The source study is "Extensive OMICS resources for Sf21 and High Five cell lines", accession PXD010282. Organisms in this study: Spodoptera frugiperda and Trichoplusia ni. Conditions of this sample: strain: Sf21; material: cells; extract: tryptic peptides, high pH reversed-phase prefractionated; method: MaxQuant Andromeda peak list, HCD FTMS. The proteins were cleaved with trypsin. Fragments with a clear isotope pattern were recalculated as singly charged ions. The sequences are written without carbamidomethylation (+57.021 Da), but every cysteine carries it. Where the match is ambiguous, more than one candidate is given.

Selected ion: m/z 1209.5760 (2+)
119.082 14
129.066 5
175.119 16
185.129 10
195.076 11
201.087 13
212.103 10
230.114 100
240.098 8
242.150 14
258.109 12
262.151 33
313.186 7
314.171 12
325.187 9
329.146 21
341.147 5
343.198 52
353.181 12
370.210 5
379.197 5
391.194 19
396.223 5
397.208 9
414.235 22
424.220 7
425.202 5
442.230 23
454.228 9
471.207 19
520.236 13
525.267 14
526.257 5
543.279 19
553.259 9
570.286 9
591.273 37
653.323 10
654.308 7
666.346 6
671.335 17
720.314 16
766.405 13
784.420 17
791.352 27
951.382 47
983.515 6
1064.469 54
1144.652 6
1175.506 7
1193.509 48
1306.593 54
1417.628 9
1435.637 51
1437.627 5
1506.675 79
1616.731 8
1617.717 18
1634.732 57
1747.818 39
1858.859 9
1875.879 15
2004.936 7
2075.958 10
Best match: TQLAEQLQAELELCAEAEESR, probability 0.99
PTMs: only the fixed ones; Formula: C99H164N28O40S; Monoisotopic mass: 2417.1380 Da; Matched intensity: 89%; Cleavages seen: 19 of 20
Interpreted peaks:
119.082 14 none
129.066 5 none
175.119 16 y1
185.129 10 int(LA)
195.076 11 none
201.087 13 int(AE)
212.103 10 b2-H2O
230.114 100 b2
240.098 8 int(EQ-H2O)
242.150 14 int(QL)
258.109 12 int(EQ)
262.151 33 y2
313.186 7 int(QLA)
314.171 12 int(LAE)
325.187 9 b3-H2O
329.146 21 int(AEQ)
341.147 5 none
343.198 52 b3
353.181 12 none
370.210 5 int(QLQ)
379.197 5 none
391.194 19 y3
396.223 5 b4-H2O
397.208 9 b4-NH3
414.235 22 b4
424.220 7 none
425.202 5 none
442.230 23 int(QLAE)
454.228 9 none
471.207 19 none
520.236 13 y4
525.267 14 b5-H2O
526.257 5 none
543.279 19 b5
553.259 9 none
570.286 9 none
591.273 37 y5
653.323 10 b6-H2O
654.308 7 b6-NH3
666.346 6 none
671.335 17 b6
720.314 16 y6
766.405 13 b7-H2O
784.420 17 b7
791.352 27 y7
951.382 47 y8
983.515 6 b9
1064.469 54 y9
1144.652 6 none
1175.506 7 y10-H2O
1193.509 48 y10
1306.593 54 y11
1417.628 9 y12-H2O
1435.637 51 y12
1437.627 5 none
1506.675 79 y13
1616.731 8 y14-H2O
1617.717 18 y14-NH3
1634.732 57 y14
1747.818 39 y15
1858.859 9 y16-NH3
1875.879 15 y16
2004.936 7 y17
2075.958 10 y18